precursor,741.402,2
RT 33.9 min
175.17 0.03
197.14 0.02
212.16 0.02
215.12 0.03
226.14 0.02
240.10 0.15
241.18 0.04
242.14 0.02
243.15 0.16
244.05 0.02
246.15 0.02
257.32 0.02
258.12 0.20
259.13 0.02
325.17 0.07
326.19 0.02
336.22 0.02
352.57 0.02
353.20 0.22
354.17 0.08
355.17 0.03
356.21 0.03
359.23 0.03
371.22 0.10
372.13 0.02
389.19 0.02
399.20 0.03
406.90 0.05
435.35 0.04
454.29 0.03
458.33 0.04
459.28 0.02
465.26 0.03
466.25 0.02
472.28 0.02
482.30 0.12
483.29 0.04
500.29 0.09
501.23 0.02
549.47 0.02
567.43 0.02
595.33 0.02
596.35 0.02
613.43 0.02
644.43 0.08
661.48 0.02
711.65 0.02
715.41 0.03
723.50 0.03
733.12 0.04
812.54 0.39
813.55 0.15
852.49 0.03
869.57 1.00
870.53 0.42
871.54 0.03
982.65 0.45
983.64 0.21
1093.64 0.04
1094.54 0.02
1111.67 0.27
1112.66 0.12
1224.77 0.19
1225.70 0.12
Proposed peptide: EQLEIGPAGEVIAR [0.99]
PTMs: none
Cleavages seen: 11 of 13
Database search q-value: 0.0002
Precursor neutral mass: 1480.789 Da
Fragment ions: 175.17 [y1]; 240.10 [b2-H2O]; 246.15 [y2]; 258.12 [b2]; 353.20 [b3-H2O]; 359.23 [y3]; 371.22 [b3]; 372.13 [b3+i]; 406.90 [y8^2]; 435.35 [y9^2]; 458.33 [y4]; 459.28 [y4+i]; 482.30 [b4-H2O]; 500.29 [b4]; 501.23 [b4+i]; 595.33 [b5-H2O]; 644.43 [y6]; 715.41 [y7]; 812.54 [y8]; 813.55 [y8+i]; 852.49 [y9-NH3]; 869.57 [y9]; 870.53 [y9+i]; 982.65 [y10]; 983.64 [y10+i]; 1093.64 [y11-H2O]; 1111.67 [y11]; 1112.66 [y11+i]; 1224.77 [y12]; 1225.70 [y12+i]

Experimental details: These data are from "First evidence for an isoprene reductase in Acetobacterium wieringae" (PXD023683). The sample was digested using trypsin. The measurements used Orbitrap Fusion Lumos as the mass spectrometer and HCD for fragmentation. Low-resolution MS/MS; allow 0.5 m/z on fragment masses.